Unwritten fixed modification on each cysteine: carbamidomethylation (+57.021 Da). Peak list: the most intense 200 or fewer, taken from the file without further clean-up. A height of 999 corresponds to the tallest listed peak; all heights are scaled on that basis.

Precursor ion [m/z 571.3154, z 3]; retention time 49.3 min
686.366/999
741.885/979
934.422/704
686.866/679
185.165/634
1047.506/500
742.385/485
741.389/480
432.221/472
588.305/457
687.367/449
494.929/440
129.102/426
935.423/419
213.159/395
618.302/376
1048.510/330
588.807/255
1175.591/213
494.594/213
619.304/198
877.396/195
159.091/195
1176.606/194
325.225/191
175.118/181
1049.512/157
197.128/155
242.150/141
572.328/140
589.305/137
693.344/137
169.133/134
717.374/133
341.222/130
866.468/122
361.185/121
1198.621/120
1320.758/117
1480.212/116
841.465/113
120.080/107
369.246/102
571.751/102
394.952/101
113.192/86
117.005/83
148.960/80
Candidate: VLQPVKIGCVWAADR
Posterior probability: 0.99
PTMs: only the fixed ones
Calculated monoisotopic mass: 1710.9239 Da
Error: +0.2 ppm
Matched intensity: 80%
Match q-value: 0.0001
Protein: Chromatin assembly factor 1 subunit A (CHAF1A, Q13111)
Residues: 680-694
Species: Homo sapiens
Precursor neutral mass: 1710.924 Da
Interpreted peaks:
ion	m/z
imm. W	159.091
int. PV-CO	169.133
y1	175.118
a2	185.165
int. PV	197.128
b2	213.159
int. LQ	242.150
int. PVK	325.225
b3	341.222
y3	361.185
y4	432.221
y10²⁺	588.305
y10²⁺+i	588.807
y10²⁺+2i	589.305
y5	618.302
y5+i	619.304
y12²⁺	686.366
y12²⁺+i	686.866
y12²⁺+2i	687.367
y6	717.374
y13-H2O²⁺	741.389
y13-NH3²⁺	741.885
y13-NH3²⁺+i	742.385
y7	877.396
y8	934.422
y8+i	935.423
y9	1047.506
y9+i	1048.510
y9+2i	1049.512
y10	1175.591

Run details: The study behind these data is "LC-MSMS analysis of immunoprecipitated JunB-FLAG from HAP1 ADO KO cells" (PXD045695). The sample is from Homo sapiens. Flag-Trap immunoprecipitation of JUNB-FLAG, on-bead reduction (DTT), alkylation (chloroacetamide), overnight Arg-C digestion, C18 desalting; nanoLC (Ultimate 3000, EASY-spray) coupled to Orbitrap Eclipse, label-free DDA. Experimental condition: strain: HAP1; material: cells; genotype: ADO knockout, transfected with JUNB-FLAG plasmid; health: chronic myelogenous leukemia derived cell line; treatment: non-targeting control siRNA; dose: 25 nM siRNA; medium: IMDM; extract: JUNB-FLAG immunoprecipitation (Flag-Trap), Arg-C digest. MS/MS on Orbitrap Eclipse, fragmentation by HCD.